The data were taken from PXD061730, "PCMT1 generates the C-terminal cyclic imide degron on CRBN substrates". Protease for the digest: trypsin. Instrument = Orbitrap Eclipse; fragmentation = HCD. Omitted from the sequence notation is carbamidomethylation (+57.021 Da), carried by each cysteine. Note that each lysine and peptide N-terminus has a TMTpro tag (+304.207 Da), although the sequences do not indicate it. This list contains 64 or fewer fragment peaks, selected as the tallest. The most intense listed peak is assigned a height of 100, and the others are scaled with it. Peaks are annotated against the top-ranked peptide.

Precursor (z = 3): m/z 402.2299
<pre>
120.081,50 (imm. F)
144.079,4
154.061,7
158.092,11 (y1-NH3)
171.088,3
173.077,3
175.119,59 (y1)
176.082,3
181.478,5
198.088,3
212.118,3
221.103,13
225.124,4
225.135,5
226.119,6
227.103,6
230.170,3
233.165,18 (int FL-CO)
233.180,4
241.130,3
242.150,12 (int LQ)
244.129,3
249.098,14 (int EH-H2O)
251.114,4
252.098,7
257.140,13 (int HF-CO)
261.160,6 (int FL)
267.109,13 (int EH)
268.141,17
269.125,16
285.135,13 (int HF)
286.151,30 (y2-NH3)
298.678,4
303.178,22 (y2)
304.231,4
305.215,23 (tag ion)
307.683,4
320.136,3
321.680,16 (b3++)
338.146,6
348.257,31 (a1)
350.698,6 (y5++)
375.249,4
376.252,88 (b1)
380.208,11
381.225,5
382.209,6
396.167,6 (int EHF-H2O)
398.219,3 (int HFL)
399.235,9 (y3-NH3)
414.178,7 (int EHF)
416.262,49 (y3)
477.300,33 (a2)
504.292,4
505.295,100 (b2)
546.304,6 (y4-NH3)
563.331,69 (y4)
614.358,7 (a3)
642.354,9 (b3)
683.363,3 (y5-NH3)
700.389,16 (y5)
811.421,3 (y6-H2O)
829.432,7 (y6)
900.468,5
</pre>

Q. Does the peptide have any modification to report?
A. No modification to report.

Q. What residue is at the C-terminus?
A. That is arginine (R).

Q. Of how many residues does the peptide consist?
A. Peptide length = 7 residues.

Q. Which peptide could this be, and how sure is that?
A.
- AEHFLQR - confident, 99%

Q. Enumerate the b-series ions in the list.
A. b1, b2 and b3.

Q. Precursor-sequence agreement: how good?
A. Theory gives m/z 402.2301; the error is then -0.5 ppm.

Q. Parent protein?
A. Exostosin-like 2 (Extl2, Q9ES89, Mus musculus), residues 287 to 293.

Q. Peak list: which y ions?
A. y1, y2, y3, y4, y5 and y6.